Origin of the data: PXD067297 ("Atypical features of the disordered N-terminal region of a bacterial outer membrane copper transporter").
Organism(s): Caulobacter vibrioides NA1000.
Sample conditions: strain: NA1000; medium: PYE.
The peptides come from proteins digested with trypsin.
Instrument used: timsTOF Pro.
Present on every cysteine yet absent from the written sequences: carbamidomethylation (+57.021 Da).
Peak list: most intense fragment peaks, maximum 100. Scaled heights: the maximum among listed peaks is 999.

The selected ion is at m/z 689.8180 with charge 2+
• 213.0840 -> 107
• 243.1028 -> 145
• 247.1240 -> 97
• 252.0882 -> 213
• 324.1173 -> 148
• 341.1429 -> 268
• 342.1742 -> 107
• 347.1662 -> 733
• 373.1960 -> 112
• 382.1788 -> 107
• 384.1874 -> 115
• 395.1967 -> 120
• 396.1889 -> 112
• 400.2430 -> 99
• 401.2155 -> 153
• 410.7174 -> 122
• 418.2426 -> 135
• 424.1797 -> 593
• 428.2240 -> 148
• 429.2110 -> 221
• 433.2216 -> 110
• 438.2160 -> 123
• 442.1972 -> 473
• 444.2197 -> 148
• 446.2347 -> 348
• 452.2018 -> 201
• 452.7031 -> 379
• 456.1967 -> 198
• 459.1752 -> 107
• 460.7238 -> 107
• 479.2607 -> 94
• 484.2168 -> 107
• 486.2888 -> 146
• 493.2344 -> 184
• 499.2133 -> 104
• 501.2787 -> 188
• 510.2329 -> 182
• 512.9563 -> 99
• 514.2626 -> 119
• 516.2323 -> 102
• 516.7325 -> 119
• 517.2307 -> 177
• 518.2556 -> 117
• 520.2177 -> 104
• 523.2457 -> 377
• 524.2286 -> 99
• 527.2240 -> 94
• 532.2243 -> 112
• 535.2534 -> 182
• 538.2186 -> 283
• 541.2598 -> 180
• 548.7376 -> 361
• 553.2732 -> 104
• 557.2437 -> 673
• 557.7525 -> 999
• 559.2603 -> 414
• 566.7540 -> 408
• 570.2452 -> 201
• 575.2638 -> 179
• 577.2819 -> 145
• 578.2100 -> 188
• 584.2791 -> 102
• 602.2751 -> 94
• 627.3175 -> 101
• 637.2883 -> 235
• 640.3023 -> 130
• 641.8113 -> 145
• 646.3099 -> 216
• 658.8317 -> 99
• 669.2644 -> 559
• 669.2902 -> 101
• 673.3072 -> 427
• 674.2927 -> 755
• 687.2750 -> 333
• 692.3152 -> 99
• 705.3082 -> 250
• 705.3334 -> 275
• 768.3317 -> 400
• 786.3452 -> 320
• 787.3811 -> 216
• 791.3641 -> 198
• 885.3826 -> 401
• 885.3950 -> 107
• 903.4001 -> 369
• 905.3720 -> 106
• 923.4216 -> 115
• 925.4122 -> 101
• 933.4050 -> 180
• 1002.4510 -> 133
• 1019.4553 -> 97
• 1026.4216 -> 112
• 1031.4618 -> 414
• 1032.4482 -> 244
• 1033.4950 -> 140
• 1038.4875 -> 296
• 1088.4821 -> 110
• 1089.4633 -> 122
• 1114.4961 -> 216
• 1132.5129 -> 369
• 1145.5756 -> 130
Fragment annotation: 247.1240: y_2; 341.1429: internal-PDQ; 347.1662: b_3; 418.2426: a_4; 428.2240: b_4-H2O; 429.2110: b_4-NH3; 446.2347: b_4; 541.2598: internal-PDQTV; 559.2603: b_5-H2O; 577.2819: b_5; 673.3072: b_6-H2O; 674.2927: b_6-NH3; 885.3950: b_8-H2O; 903.4001: b_8; 933.4050: y_8; 1031.4618: b_9; 1032.4482: y_9; 1114.4961: b_10-H2O; 1132.5129: b_10
Best match: QAFVMNPDQTVE - confident
Formula: C59H91N15O21S; Calculated monoisotopic mass: 1377.6235 Da; Share of listed intensity explained: 27%; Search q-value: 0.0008; Organism: Caulobacter vibrioides